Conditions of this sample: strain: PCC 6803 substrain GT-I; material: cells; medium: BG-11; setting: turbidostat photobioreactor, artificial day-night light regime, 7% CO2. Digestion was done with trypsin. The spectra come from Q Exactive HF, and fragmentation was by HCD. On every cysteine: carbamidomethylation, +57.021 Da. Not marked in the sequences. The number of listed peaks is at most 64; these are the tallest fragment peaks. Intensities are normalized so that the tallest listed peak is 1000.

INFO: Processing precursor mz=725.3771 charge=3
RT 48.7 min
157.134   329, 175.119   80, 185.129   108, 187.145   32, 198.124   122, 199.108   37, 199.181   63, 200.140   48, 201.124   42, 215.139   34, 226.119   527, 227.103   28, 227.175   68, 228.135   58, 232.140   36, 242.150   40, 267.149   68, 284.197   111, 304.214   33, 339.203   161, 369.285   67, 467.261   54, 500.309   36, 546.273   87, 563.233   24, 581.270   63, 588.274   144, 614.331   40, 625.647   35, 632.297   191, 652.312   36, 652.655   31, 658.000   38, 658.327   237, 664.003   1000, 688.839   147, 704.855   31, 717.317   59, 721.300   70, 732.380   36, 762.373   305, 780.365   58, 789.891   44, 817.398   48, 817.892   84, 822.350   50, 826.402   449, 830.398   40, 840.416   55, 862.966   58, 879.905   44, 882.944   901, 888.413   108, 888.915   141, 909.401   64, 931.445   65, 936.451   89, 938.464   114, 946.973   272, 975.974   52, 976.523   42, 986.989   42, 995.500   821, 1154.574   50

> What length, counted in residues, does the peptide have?
It has 20 residues.

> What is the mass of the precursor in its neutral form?
2173.109 Da [(m/z − 1.00728) × 3].

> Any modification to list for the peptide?
No, nothing to report.

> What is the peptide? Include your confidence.
AIPQLQFLGDRLTGTGGCNR
Match confidence: 99%

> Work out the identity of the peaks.
664.003 -> y18^3, 882.944 -> y16^2, 995.500 -> y18^2, 226.119 -> int PQ, 826.402 -> y15^2, 157.134 -> a2, 762.373 -> y14^2, 946.973 -> y17^2, 632.297 -> y12^2, 339.203 -> int IPQ, 688.839 -> y13^2, 198.124 -> int PQ-CO, 938.464 -> y17-NH3^2, 185.129 -> b2, 546.273 -> y10^2, 817.892 -> y15-NH3^2, 175.119 -> y1, 721.300 -> y7, 467.261 -> int PQLQ, 822.350 -> y8, 817.398 -> y15-H2O^2, 986.989 -> y18-NH3^2, 242.150 -> int QL, 614.331 -> int PQLQF, 215.139 -> int LT, 187.145 -> int LT-CO, 563.233 -> y5